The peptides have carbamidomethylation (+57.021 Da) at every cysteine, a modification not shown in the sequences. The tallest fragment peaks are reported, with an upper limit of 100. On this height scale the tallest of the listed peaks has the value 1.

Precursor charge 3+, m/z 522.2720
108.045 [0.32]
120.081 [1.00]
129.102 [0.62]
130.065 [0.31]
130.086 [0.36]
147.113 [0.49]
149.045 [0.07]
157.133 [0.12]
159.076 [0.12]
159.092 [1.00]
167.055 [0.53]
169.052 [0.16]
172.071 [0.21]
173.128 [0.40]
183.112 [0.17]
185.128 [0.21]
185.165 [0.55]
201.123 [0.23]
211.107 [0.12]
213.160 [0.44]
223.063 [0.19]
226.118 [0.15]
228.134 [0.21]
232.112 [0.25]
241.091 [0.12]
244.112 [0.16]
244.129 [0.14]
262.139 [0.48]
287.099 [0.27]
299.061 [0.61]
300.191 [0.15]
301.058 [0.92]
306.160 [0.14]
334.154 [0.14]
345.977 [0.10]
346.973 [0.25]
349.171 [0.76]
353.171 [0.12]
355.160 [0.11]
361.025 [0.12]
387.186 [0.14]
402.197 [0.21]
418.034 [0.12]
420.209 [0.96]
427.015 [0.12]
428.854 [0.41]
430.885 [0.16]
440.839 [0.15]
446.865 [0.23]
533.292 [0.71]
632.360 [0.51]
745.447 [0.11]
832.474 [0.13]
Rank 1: LNGDWFSIVLASDK
Estimated confidence: secure
Monoisotopic mass: 1563.7933 Da; Precursor mass error: +0.6 ppm; Explained intensity: 66%; Cleavages seen: 9 of 13; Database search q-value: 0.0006
Matched peaks: 147.113 -> y1 | 262.139 -> y2 | 349.171 -> y3 | 420.209 -> y4 | 533.292 -> y5 | 632.360 -> y6 | 745.447 -> y7 | 832.474 -> y8 | 228.134 -> b2 | 129.102 -> y1-H2O | 130.086 -> y1-NH3 | 244.129 -> y2-H2O | 402.197 -> y4-H2O | 211.107 -> b2-NH3 | 157.133 -> int(LA-CO) | 159.076 -> int(AS) | 172.071 -> int(NG) | 173.128 -> int(SI-CO) | 183.112 -> int(SI-H2O) | 185.128 -> int(LA) | 185.165 -> int(IV-CO) | 201.123 -> int(SI) | 213.160 -> int(IV) | 287.099 -> int(NGD) | 300.191 -> int(SIV) | 306.160 -> int(WF-CO) | 334.154 -> int(WF) | 387.186 -> int(LASD) | 120.081 -> immonium F | 159.092 -> immonium W

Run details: The sample comes from Rattus norvegicus. Conditions of this sample: method: nanoLC-MS/MS, data-dependent acquisition, label-free. Digestion was done with trypsin.